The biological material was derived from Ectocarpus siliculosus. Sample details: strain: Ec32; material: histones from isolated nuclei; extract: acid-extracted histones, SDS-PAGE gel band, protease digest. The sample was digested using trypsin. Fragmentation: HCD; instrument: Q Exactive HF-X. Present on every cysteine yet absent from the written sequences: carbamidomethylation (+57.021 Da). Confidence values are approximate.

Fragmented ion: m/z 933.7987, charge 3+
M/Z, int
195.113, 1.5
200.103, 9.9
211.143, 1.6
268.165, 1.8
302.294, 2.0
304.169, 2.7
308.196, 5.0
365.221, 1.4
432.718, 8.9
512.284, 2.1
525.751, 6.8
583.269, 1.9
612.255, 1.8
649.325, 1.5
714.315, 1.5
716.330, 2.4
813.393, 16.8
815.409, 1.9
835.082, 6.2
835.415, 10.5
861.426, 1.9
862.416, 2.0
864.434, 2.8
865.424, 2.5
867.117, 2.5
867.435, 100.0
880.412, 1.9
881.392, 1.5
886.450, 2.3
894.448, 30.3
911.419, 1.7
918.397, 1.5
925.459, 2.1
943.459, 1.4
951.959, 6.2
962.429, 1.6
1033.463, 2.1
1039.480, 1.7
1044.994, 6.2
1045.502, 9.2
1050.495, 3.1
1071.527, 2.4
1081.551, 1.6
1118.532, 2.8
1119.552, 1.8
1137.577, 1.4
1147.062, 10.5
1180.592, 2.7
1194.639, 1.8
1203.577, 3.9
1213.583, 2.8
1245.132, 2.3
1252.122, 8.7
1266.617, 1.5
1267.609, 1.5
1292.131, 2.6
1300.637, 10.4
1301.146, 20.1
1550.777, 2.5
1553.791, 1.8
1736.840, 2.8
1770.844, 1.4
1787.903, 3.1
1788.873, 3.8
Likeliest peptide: AQPPLGFWDPLGLLEDADQERFER
Reliability: high
Molecular formula: C127H187N33O39; Precursor error: +2.8 ppm; Share of listed intensity explained: 77%; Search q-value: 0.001; Precursor neutral mass: 2798.374 Da; Specificity: one end was not made by the enzyme; Order taken from the database: A1-Q2, P10-E15, A17-D18, Q19-E20, R21-R24
Assigned peaks:
ion	m/z
y4++	304.17
y6+	864.43
y6++	432.72
y8+	1050.50
y8++	525.75
y9++	583.27
y15+	1787.90
y15++	894.45
y16++	951.96
y17++	1044.99
y18++	1118.53
y19++	1147.06
y20++	1203.58
y21++	1252.12
y21+++	835.08
y22++	1300.64
y22+++	867.44
b2+	200.10
y7-NH3+	962.43
y8-NH3+	1033.46
y15-NH3+	1770.84
y16-NH3++	943.46
y22-NH3++	1292.13
int(PLG)	268.17
int(PPL)	308.20
int(PPLG)	365.22
int(PPLGF)	512.28
y21+++ iso1	835.42
y17++ iso1	1045.50
y22++ iso1	1301.15